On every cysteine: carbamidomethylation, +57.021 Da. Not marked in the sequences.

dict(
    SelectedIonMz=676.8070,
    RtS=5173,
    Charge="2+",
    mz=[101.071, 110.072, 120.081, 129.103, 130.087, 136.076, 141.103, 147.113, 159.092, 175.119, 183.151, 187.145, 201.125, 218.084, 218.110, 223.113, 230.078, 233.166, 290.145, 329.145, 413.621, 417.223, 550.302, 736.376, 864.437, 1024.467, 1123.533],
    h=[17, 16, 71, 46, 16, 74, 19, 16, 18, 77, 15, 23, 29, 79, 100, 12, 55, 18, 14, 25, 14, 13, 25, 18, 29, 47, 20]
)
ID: NDVCQWFIDR
Estimated confidence: 99%
Alternative assignments: -
Mods: only the fixed ones; Mass error: +1.1 ppm; Intensity explained: 46%; Bonds covered: 7 of 9; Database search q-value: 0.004; Protein: Sarcalumenin (Srl, Q7TQ48); Protein positions: 207-216; Species: Mus musculus
Ions assigned:
mz,ion
175.119,y1
120.081,imm. F
230.078,b2
1024.467,y7
864.437,y6
329.145,b3
550.302,y4
1123.533,y8
159.092,imm. W
736.376,y5
101.071,imm. Q
290.145,y2

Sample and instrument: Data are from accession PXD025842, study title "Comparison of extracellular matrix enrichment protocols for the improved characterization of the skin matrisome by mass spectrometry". Sample source (organism): Mus musculus. Sample details: material: back skin; extract: enzymatic decellularization (phospholipase A2). Peptides were generated by digestion with trypsin. Instrument | Q Exactive HF.